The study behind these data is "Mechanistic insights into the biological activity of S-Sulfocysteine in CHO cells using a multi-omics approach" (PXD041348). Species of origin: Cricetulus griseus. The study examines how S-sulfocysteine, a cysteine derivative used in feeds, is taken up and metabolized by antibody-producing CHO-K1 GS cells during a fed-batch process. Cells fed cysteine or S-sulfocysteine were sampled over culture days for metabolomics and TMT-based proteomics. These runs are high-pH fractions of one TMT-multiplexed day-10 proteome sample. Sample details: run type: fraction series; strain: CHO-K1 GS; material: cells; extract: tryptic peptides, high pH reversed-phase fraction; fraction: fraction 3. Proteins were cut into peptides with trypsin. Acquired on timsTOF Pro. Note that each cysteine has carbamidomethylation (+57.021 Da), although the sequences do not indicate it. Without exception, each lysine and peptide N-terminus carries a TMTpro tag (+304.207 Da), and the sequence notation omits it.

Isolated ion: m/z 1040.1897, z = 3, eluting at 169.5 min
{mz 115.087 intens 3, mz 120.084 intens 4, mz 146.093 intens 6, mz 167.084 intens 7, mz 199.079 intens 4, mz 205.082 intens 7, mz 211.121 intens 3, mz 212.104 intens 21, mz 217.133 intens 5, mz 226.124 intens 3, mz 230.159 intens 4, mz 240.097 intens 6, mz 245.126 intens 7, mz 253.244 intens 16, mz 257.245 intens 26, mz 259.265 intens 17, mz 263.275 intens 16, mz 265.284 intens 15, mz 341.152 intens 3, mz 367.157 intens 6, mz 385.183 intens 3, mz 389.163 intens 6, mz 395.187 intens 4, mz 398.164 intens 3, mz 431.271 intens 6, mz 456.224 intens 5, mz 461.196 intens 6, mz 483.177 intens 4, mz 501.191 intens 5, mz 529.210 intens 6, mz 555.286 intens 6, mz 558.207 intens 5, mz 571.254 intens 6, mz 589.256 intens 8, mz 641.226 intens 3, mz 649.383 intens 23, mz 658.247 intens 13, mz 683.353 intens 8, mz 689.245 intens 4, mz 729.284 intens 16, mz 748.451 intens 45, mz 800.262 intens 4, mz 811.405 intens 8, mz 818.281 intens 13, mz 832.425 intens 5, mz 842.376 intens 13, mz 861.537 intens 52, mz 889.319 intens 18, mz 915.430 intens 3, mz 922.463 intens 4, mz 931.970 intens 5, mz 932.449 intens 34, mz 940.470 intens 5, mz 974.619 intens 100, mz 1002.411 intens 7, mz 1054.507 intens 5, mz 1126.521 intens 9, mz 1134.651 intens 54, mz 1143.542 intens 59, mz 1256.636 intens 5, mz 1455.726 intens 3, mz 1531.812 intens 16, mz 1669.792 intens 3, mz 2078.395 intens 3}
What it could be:
1. GTSVVLICPQDGMEAIPNPFVQQQDA: 0.90
Modified residues: only the fixed ones
Molecular formula: C129[13C]7H217N33[15N]2O44S2
Calculated mass: 3117.5436 Da
Precursor neutral mass: 3117.547 Da
Stretches of unproven order: G1-V4, P9-G12, M13-A15, P17-N18, P19-V21, D25-A26
Marked peaks: b7+ 974.619, y10+ 1143.542, b8+ 1134.651, b6+ 861.537, b5+ 748.451, y8+ 932.449, b4+ 649.383, internal PN 212.104, b12+ 1531.812, internal PQDGME 658.247, y10-NH3+ 1126.521, internal PNPFVQ 683.353, y5+ 589.256, y2+ 205.082, internal PF 245.126, internal PQDGM 529.210, y4+ 461.196, y11+ 1256.636, internal PF-CO 217.133, internal PNPF 456.224, internal QQQ 385.183, internal PQDG 398.164